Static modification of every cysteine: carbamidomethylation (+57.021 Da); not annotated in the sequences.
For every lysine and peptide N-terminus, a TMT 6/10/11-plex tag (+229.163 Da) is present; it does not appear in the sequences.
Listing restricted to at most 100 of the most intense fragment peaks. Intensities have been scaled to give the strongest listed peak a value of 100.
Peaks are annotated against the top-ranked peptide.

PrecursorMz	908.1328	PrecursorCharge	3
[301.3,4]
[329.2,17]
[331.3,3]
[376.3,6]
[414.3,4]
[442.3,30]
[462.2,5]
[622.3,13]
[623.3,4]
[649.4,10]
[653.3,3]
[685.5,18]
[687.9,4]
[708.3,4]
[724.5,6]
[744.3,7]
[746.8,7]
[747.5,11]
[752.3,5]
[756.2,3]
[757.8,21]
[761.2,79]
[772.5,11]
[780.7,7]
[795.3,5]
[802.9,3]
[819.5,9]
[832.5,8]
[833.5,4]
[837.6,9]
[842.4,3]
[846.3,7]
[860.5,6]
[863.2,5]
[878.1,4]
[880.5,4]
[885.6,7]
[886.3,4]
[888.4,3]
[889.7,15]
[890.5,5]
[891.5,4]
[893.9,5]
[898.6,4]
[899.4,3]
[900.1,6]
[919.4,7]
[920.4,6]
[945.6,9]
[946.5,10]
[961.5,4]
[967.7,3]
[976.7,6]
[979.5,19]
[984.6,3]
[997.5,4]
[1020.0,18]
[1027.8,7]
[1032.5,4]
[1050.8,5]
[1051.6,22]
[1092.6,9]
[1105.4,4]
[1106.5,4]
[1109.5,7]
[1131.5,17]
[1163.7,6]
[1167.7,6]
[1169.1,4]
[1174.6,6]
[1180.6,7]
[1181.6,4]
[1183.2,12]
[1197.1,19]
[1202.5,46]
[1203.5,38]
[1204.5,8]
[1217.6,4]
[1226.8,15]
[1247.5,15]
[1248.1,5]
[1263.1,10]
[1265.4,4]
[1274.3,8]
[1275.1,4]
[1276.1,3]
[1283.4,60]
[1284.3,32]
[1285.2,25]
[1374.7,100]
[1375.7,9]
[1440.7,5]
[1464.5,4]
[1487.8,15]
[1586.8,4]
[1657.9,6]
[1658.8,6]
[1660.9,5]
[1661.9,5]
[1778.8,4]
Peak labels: {"y7": 919.4, "y9": 1105.4, "y10": 1202.5, "y11++": 780.7, "y13++": 889.7, "y17++": 1131.5, "y18++": 1197.1, "b1": 331.3, "b2": 462.2, "b3": 622.3, "b5": 832.5, "b6": 945.6, "b7": 1032.5, "b8": 1163.7, "b9++": 761.2, "b14++": 1027.8, "b3 M+1": 623.3, "b5 M+1": 833.5, "y10 M+1": 1203.5}
Likeliest peptide: TMCPLLSMKPGEYSYFSPR, 99%
Modifications: only the fixed ones
Formula: C117[13C]8H194N26[15N]2O33S3
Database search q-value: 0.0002
From protein: Condensin complex subunit 2 (NCAPH, Q15003)
Location: 416-434
Measured neutral mass: 2721.377 Da
Order not fixed by the main ion series: P4-L5, G11-E12, Y13-S14, Y15-R19

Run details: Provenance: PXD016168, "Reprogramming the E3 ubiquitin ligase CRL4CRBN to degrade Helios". In terms of species, the sample is from Homo sapiens. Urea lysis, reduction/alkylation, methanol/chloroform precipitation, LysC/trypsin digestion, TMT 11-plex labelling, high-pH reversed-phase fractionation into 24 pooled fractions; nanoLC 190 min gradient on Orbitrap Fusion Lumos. The sample: run type: fraction series; strain: Jurkat; material: cells; health: T-cell acute lymphoblastic leukemia cell line; time: 4 hours; tmt channels: vehicle (DMSO) x3, ALV1 1 µM, ALV2 1 µM; fraction: 4. Enzyme used for proteolysis: trypsin. Instrument: Orbitrap Fusion Lumos; fragmentation: CID. Fragment masses are of low resolution, good to about 0.5 m/z.